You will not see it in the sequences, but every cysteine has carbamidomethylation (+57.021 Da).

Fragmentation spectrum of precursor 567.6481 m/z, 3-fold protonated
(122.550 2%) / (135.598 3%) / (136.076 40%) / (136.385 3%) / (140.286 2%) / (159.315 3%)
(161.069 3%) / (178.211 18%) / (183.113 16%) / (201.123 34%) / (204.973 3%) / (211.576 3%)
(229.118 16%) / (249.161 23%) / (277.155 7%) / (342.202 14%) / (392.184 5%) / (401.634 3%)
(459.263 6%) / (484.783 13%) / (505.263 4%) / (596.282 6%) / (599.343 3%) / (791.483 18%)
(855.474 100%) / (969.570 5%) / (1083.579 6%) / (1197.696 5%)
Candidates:
- EVYILDLPTM(+15.99)HILK (0.90)
PTMs: oxidation on M10; Formula: C79H129N17O22S; Theoretical neutral mass: 1699.9219 Da; Mass error: +0.3 ppm; Source protein: Exportin-5 (LOC113501866, A0A7E5WEY1); Position in protein: 1225-1238
Peak annotations:
136.076 → imm. Y
201.123 → a2
229.118 → b2
249.161 → int. YI-28
277.155 → int. YI
342.202 → int. ILD
392.184 → b3
484.783 → y8^2
505.263 → b4
596.282 → int. PTM(+15.99)HI
855.474 → y7
1083.579 → y9

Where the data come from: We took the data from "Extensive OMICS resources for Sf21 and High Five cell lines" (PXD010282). The study's record names Spodoptera frugiperda and Trichoplusia ni. Sample details: strain: High Five; material: cells; extract: tryptic peptides, high pH reversed-phase prefractionated; method: MaxQuant Andromeda peak list, HCD FTMS. The peptides result from digestion with trypsin. Note that fragments of known charge are reported as if singly charged.